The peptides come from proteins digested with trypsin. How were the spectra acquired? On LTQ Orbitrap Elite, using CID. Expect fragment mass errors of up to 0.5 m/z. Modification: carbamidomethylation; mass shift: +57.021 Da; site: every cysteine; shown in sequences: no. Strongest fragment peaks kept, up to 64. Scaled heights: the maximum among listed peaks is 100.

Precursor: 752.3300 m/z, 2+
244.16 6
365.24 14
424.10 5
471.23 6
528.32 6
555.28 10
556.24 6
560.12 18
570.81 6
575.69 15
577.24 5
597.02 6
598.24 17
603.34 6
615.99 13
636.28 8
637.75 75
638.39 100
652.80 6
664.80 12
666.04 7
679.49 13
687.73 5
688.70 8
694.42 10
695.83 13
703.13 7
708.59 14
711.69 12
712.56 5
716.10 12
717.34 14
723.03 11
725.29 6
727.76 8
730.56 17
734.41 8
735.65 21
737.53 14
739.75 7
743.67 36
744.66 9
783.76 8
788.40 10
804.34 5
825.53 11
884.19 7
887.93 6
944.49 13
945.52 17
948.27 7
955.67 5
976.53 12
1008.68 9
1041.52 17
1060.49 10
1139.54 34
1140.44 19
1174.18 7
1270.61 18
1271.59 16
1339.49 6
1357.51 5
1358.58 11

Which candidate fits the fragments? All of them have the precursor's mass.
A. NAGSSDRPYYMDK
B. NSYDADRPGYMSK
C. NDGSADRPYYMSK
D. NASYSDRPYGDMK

NDGSADRPYYMSK, option C. How many b and y ions match? 6 for A, 8 for B, 12 for C and 5 for D.

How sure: secure
Fragment matches:
637.75,y11^2
743.67,precursor-H2O^2
1139.54,b10
1140.44,b10 M+1
1270.61,b11
560.12,b6
1041.52,y8-H2O
1271.59,b11 M+1
365.24,y3
944.49,y7
679.49,b12^2
976.53,b9
788.40,y6
528.32,y4
1339.49,b12-H2O
1357.51,b12